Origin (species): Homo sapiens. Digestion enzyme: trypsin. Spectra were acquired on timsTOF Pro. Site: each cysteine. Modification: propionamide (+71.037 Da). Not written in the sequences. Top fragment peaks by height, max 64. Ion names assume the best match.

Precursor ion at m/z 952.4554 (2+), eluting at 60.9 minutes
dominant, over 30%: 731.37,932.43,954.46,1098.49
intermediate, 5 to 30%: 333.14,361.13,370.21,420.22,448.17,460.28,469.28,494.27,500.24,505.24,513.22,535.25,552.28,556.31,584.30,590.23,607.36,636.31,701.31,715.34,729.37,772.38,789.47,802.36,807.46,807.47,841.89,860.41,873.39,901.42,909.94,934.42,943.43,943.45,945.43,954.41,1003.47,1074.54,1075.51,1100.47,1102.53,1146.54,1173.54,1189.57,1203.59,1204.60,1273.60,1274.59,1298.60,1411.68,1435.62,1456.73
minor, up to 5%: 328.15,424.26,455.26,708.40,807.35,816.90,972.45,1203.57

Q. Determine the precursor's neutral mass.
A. 1902.896 Da, found by subtracting 1.00728 from the m/z and multiplying the difference by 2.

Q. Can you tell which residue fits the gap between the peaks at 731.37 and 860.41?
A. Measured gap 129.04 versus residue mass 129.04: a match to glutamate (E).

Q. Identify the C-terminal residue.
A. R, arginine.

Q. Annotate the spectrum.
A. 361.13 (int. DASS) | 370.21 (b4) | 420.22 (y4) | 469.28 (b5) | 535.25 (y5) | 556.31 (a6) | 584.30 (b6) | 715.34 (b7) | 731.37 (y7) | 860.41 (y8) | 943.45 (precursor-H2O++) | 1074.54 (y10) | 1173.54 (b11) | 1189.57 (y11) | 1435.62 (y13)

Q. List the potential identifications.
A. LQGAVDMDTLEPVDASSR
Match probability: 99%